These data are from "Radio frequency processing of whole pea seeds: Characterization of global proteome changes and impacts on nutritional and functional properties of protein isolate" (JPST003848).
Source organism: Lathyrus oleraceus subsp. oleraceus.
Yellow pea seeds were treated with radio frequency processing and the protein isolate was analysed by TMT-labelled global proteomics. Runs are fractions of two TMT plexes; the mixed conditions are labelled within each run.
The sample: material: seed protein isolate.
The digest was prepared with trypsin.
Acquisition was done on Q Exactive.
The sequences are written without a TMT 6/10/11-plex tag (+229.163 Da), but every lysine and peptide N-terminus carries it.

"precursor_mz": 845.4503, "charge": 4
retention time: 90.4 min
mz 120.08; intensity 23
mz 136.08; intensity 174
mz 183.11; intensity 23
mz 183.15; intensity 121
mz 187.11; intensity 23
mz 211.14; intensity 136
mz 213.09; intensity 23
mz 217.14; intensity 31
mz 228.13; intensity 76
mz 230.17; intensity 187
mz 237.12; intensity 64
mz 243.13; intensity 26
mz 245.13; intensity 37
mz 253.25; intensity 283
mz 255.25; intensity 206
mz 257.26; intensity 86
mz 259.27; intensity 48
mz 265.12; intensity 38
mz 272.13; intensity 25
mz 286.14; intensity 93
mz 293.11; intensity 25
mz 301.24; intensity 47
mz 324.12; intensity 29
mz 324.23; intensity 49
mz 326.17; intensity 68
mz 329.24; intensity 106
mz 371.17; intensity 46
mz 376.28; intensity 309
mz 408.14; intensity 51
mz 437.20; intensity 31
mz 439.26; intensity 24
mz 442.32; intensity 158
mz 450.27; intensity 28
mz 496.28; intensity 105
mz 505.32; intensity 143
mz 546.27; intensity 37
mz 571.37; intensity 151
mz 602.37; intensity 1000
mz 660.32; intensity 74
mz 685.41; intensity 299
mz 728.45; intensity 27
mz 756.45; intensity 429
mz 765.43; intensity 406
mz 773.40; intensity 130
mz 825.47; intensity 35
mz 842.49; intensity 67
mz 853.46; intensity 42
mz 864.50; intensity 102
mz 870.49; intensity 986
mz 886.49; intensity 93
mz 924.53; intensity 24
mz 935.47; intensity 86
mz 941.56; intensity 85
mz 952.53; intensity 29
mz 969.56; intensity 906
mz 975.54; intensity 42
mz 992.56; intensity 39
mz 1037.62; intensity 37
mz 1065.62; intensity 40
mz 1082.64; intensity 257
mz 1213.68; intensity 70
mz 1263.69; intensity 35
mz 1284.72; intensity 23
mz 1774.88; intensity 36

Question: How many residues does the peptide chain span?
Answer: The peptide has 26 residues.

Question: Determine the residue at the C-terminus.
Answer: Lysine, i.e. K.

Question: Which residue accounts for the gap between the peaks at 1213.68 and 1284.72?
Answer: The gap is 71.04, which matches alanine (A), residue mass 71.04.

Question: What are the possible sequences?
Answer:
* VIENANVIMATYEDPLLGDVQVYPEK [0.99]

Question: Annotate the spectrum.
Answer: 136.08: imm(Y), 183.15: PL-CO internal, 211.14: PL internal, 213.09: DP internal, 217.14: IM-CO internal, 228.13: VQ internal, 230.17: tag ion, 237.12: TY-CO internal, 243.13: IE internal, 245.13: IM internal, 265.12: TY internal, 272.13: GDV internal, 293.11: YE internal, 301.24: a_1, 324.23: PLL internal, 326.17: DPL internal, 329.24: b_1, 376.28: y_1, 408.14: YED internal, 439.26: DPLL internal, 442.32: b_2, 496.28: PLLGD internal, 505.32: y_2, 571.37: b_3, 602.37: y_3, 685.41: b_4, 728.45: a_5, 756.45: b_5, 765.43: y_4, 842.49: a_6, 853.46: b_6-NH3, 864.50: y_5, 870.49: b_6, 941.56: a_7, 952.53: b_7-NH3, 969.56: b_7, 975.54: y_6-NH3, 992.56: y_6, 1065.62: b_8-NH3, 1082.64: b_8, 1213.68: b_9, 1263.69: y_9, 1284.72: b_10, 1774.88: b_14-H2O

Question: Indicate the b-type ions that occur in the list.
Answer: b1, b2, b3, b4, b5, b6, b7, b8, b9 and b10.

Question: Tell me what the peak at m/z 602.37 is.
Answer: Peak m/z 602.37 -> y_3: the last 3 residues (PEK), charge 1+.

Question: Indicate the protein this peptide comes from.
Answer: Pre-tRNA nuclear export protein (KIW84_010203, A0A9D5BB72, Pisum sativum), residues 240 to 265 (not unique: other genes encoding it, 6).